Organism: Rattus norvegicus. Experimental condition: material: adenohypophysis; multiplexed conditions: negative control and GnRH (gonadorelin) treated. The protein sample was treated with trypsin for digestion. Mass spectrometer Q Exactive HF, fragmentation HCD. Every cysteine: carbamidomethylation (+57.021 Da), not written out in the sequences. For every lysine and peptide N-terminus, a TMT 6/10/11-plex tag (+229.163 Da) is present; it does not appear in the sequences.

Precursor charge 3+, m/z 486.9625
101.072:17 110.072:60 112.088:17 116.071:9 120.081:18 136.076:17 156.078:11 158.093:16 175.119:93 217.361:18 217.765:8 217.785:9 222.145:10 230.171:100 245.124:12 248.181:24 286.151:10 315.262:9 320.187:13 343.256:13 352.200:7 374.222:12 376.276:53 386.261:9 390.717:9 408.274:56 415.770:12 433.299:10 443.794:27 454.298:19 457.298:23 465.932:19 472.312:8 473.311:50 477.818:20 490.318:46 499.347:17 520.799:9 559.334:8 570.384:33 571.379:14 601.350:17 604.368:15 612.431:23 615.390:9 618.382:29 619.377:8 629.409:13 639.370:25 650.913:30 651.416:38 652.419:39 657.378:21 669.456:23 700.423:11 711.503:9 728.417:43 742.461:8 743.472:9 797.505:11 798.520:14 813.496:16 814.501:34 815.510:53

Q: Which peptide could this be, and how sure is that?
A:
#1 GSPVSALQNK 99%

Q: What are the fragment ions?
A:
ion	m/z
y1	376.276
y2	490.318
y3	618.382
b2	374.222
b5	657.378
b6	728.417
y2-H2O	472.312
y3-NH3	601.350
b5-H2O	639.370
a6	700.423
Imm-Q	101.072
intact tag	230.171

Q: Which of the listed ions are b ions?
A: b2, b5 and b6.

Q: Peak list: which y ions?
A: y1, y2 and y3.

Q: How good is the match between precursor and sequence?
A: The calculated m/z is 486.9609, so the error is +3.4 ppm.